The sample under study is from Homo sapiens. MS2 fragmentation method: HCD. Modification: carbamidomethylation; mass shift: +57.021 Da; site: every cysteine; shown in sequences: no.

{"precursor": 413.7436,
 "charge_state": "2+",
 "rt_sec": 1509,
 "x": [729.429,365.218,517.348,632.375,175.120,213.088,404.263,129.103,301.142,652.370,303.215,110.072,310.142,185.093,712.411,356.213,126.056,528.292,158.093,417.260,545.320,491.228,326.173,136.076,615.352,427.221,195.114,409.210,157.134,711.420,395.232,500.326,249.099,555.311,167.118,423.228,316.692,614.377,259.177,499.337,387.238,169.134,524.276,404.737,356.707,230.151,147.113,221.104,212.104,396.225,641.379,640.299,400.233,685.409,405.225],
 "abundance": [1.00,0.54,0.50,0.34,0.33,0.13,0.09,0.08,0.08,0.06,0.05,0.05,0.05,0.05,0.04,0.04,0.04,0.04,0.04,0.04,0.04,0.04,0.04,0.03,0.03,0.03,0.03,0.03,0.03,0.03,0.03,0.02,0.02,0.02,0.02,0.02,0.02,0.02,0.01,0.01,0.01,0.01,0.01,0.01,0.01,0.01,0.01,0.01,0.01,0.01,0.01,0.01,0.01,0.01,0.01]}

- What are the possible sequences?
  PPDLTKR 99%

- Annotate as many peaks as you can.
  y1	175.120
y2	303.215
y3	404.263
y4	517.348
y4++	259.177
y5	632.375
y5++	316.692
y6	729.429
y6++	365.218
b2	195.114
b3	310.142
b4	423.228
b5	524.276
b6	652.370
y1-NH3	158.093
y3-NH3	387.238
y4-H2O	499.337
y4-NH3	500.326
y5-NH3	615.352
y6-H2O	711.420
y6-H2O++	356.213
y6-NH3++	356.707
a2	167.118
a4	395.232
parent-H2O++	404.737
int(PD-CO)	185.093
int(PD)	213.088
int(TK)	230.151
int(PDL)	326.173
int(PDLT)	427.221

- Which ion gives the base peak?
  The ion at m/z 729.429 is y6, corresponding to the last 6 residues (PDLTKR), charge 1+.

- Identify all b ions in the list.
  b2, b3, b4, b5 and b6.

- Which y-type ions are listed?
  y1, y2, y3, y4, y5 and y6.

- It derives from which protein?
  THO complex subunit 2 (THOC2, Q8NI27), residues 1493 to 1499.